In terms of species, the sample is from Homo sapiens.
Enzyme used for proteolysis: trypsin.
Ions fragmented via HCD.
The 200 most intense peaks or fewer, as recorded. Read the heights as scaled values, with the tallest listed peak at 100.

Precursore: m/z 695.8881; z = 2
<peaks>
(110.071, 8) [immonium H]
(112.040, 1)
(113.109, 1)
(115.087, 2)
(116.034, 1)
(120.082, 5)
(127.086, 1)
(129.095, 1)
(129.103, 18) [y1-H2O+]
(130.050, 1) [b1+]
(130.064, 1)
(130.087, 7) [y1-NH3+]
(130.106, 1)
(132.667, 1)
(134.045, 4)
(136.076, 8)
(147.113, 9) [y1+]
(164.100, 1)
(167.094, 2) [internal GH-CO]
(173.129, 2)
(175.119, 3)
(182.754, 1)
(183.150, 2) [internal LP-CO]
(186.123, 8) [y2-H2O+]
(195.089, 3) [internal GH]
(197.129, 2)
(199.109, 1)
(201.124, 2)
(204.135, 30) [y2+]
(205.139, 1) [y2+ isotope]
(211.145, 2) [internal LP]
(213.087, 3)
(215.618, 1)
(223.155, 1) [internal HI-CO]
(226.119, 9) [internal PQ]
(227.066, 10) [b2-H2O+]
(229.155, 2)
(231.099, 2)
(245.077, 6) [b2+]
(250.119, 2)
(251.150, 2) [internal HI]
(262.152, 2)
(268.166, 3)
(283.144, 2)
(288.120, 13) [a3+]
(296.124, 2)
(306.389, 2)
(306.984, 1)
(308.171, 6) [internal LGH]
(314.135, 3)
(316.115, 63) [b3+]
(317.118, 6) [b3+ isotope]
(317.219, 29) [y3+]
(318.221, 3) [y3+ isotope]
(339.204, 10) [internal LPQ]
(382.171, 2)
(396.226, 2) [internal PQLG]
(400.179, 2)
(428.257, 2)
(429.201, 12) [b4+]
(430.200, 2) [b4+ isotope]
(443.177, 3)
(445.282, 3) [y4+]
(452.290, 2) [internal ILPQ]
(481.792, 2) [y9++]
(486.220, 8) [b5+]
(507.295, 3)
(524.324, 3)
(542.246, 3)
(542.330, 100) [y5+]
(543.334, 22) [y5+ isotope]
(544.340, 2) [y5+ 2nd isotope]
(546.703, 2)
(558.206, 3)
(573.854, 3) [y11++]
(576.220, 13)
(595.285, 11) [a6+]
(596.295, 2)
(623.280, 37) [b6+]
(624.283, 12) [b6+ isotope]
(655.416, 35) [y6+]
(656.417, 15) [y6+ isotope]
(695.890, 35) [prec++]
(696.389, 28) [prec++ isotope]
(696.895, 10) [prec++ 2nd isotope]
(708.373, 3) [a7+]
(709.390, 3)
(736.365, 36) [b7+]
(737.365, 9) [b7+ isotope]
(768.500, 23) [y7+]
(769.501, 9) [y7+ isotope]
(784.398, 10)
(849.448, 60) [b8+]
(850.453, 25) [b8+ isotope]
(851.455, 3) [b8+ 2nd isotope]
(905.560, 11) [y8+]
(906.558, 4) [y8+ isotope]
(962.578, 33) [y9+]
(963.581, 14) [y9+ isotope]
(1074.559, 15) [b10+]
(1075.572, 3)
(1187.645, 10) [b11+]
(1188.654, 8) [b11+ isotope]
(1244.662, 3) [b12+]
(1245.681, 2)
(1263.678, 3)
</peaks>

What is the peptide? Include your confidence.
[+42.0106]-SDALGHILPQLGK (almost certain, 99%)